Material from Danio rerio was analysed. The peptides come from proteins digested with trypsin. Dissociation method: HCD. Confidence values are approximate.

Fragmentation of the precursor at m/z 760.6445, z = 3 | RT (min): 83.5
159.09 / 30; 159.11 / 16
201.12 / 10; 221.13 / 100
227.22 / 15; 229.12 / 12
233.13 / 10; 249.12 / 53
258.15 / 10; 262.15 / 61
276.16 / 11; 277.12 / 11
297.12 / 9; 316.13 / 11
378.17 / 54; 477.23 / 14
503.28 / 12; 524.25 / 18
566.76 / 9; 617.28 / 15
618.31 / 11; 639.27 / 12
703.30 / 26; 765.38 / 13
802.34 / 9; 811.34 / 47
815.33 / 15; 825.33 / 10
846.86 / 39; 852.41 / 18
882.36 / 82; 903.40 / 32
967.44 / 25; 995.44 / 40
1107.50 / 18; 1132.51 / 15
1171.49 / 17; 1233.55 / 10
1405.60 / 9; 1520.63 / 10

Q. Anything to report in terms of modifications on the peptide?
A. Modified: yes (oxidation on M11).

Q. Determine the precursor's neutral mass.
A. Taking the proton mass 1.00728 off the m/z and then multiplying by 3 gives 2278.912 Da.

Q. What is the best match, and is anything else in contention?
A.
1. WEQGQADYMGM(ox)DSFDNIEK - 0.98

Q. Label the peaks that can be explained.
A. W immonium = 159.09; y2-H2O+ = 258.15; y2+ = 276.16; b2+ = 316.13; y4+ = 503.28; y5+ = 618.31; y6+ = 765.38; b7+ = 815.33; y7+ = 852.41; y8+ = 967.44; y10-CH4SO+ = 1107.50; y10+ = 1171.49

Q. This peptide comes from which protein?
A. glycogenin glucosyltransferase (gyg1a, Q803Q1), residues 304 to 322.

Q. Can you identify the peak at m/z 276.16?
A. The ion y2+ gives the peak at m/z 276.16; it corresponds to the last 2 residues (EK), charge 1+.

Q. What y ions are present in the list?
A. y2, y4, y5, y6, y7, y8 and y10.